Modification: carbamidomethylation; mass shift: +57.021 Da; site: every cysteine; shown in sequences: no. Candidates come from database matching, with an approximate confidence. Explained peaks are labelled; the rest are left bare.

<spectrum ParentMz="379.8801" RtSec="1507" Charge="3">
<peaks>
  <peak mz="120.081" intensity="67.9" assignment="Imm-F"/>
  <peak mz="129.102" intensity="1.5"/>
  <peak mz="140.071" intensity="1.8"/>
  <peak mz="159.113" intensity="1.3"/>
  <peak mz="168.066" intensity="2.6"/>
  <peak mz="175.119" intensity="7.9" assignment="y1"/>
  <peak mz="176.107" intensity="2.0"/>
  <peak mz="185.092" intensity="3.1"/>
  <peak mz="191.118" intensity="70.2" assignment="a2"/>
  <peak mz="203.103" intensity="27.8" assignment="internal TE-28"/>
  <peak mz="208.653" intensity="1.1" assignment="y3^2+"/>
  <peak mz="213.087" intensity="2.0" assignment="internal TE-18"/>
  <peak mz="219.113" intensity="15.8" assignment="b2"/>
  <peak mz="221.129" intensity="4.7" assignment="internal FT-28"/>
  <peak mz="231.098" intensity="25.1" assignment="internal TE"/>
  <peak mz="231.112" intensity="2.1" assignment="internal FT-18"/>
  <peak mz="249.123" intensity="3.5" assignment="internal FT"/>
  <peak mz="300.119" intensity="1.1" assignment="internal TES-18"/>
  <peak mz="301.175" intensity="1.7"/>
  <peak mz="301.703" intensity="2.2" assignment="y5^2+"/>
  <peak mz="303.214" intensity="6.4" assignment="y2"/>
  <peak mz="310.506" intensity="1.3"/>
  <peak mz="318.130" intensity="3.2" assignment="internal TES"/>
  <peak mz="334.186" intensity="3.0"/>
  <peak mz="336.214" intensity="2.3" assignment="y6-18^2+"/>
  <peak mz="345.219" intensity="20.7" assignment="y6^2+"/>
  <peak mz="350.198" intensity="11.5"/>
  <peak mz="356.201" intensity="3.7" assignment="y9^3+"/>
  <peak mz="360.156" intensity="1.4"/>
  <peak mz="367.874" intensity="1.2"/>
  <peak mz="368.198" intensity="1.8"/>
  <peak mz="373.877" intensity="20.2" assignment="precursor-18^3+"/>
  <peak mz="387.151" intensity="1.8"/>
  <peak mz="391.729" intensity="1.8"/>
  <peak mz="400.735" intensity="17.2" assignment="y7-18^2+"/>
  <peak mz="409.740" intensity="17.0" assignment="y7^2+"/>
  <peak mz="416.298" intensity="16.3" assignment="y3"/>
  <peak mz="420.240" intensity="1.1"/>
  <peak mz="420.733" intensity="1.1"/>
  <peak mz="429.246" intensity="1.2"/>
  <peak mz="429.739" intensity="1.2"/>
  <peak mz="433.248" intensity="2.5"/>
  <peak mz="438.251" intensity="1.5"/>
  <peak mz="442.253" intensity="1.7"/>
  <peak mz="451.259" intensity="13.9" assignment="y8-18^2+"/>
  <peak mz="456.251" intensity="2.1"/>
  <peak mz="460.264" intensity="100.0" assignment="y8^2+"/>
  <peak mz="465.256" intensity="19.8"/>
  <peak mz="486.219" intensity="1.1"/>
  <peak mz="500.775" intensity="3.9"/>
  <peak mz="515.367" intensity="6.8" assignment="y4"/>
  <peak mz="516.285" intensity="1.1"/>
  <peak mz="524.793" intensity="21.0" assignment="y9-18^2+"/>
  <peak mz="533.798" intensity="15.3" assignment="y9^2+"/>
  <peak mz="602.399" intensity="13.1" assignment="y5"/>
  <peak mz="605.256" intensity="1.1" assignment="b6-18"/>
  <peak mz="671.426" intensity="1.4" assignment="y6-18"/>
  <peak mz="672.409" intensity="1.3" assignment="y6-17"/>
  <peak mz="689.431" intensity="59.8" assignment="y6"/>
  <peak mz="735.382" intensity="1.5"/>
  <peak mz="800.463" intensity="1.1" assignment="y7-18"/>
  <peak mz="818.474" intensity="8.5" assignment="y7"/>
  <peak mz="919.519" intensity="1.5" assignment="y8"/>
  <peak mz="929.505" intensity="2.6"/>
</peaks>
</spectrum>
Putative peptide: AFTESSVLKR [confident, 99%]
PTMs: none
Calculated monoisotopic mass: 1136.6190 Da
Mass error: -0.4 ppm
Explained intensity: 88%
Observed mass: 1136.618 Da

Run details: The sample: run type: standard. Fragmentation by HCD. These are synthetic peptides, not a digest.